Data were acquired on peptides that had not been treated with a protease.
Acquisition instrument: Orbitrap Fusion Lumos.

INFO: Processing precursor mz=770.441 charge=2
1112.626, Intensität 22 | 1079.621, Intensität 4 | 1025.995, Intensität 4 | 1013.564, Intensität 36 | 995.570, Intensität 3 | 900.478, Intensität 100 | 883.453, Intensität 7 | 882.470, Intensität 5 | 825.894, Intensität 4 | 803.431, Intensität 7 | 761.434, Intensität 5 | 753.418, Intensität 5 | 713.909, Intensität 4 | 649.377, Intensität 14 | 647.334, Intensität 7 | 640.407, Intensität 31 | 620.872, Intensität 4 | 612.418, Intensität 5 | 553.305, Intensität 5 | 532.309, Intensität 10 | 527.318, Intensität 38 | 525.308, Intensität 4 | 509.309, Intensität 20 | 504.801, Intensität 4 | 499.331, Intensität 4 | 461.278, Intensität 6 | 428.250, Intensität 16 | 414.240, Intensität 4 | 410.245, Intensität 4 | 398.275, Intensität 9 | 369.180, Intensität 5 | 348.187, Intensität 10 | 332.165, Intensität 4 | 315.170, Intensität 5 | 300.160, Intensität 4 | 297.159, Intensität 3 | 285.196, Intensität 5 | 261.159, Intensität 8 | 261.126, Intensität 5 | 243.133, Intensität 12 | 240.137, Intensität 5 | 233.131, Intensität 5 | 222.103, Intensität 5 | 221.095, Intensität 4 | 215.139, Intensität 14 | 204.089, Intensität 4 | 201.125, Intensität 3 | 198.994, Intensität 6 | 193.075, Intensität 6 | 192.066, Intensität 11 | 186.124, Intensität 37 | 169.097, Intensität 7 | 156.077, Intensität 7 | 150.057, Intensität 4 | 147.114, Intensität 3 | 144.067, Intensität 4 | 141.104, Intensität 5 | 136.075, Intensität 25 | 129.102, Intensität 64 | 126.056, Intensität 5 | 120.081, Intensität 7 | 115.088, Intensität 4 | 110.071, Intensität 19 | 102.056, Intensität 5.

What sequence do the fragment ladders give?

Given a precursor m/z of 770.441 and a charge of 2+, the neutral mass equals 1538.867 Da.

y ladder from the C-terminus, baseline water + proton = 19.018:
y1 147.114: +128.096 = K
y2 261.159: +114.045 = N
y3 348.187: +87.028 = S
y4 461.278: +113.091 = L/I
y5 532.309: +71.031 = A
y6 647.334: +115.025 = D
y 803.431: +156.097 = a gap that could be R, or G + V
y 900.478: +97.047 = P
y 1013.564: +113.086 = L/I
y 1112.626: +99.062 = V
From: last y ion; to: whole peptide (MH+); difference: 427.25 = a stretch that the mass alone does not identify

b ladder, read from the N-terminal end, beginning with a proton (1.007):
b2 243.133: +242.126 = a gap that could be E + L/I, or K + N
b3 300.160: +57.027 = G
b4 428.250: +128.090 = K
b5 527.318: +99.068 = V
b6 640.407: +113.089 = L/I
b 1079.621: +439.214 = a stretch that the mass alone does not identify

From these steps alone: [242.126 Da]GKVLP[156.097 Da]DALSNK. Read L as L or I.

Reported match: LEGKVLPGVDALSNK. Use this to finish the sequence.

LE weighs 242.127, for the gap of 242.126.
GV weighs 156.090, for the gap of 156.097.
The whole peptide comes to 1538.867 Da, against 1538.867 measured.

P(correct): 99%
Fragment ions: 102.056 = Imm-E, 129.102 = y1-H2O, 147.114 = y1, 186.124 = internal GK, 201.125 = internal LS, 215.139 = a2, 243.133 = b2, 261.159 = y2, 300.160 = b3, 348.187 = y3, 369.180 = internal PGVD, 398.275 = internal GKVL, 410.245 = b4-H2O, 428.250 = b4, 461.278 = y4, 509.309 = b5-H2O, 527.318 = b5, 532.309 = y5, 620.872 = y12^2+, 640.407 = b6, 647.334 = y6, 649.377 = y13^2+, 713.909 = y14^2+, 761.434 = precursor-H2O^2+, 803.431 = y8, 882.470 = y9-H2O, 883.453 = y9-NH3, 900.478 = y9, 995.570 = y10-H2O, 1013.564 = y10, 1079.621 = b11, 1112.626 = y11